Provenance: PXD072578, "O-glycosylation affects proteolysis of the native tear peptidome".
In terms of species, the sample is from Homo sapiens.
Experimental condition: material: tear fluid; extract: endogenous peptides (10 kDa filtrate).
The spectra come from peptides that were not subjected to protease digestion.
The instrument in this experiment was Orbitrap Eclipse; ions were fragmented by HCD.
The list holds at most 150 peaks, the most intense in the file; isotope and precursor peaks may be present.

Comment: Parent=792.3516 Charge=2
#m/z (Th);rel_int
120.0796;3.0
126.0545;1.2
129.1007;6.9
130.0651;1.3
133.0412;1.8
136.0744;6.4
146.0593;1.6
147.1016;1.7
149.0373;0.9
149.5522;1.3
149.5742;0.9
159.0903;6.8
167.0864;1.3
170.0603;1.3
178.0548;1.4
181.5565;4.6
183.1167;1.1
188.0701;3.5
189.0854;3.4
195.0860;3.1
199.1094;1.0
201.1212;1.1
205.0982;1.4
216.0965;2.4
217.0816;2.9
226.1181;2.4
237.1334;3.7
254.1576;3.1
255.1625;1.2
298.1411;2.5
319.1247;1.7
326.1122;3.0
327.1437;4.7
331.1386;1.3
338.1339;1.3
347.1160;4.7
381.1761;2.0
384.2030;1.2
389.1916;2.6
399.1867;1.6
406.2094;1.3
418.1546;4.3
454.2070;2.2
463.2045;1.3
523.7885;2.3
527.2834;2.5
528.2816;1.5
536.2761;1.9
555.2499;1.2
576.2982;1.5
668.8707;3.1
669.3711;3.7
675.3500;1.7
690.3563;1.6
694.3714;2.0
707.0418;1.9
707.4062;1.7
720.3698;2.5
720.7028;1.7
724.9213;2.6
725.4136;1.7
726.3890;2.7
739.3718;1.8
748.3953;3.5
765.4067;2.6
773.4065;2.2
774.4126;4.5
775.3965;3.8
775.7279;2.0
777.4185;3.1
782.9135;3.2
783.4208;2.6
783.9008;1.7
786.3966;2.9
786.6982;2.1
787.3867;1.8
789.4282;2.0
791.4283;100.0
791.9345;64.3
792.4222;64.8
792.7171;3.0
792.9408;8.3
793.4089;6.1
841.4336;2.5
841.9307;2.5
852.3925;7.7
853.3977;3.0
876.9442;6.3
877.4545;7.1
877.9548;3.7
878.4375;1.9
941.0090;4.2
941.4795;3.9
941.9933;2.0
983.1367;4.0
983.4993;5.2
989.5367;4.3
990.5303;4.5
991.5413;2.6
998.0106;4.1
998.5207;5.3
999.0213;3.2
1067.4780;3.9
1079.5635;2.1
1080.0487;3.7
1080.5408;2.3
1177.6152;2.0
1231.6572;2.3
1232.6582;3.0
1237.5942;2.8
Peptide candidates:
1. WC(cam)AVSQPEATKC(cam)F, 0.99
Elemental formula: C69H102N18O21S2; Calculated monoisotopic mass: 1582.6908 Da; Intensity explained: 9%; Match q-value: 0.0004; Species: Homo sapiens; Precursor neutral mass: 1582.689 Da; Order taken from the database: W1-C2, S5-Q6, P7-A9, C12-F13
Fragment ions: 852.3925 -> y7 | 159.0903 -> W immonium | 347.1160 -> b2 | 418.1546 -> b3 | 1067.4780 -> y9 | 853.3977 -> y7 isotope | 326.1122 -> y2 | 120.0796 -> F immonium | 1237.5942 -> y11 | 454.2070 -> y3 | 133.0412 -> C(cam) immonium | 319.1247 -> a2 | 555.2499 -> y4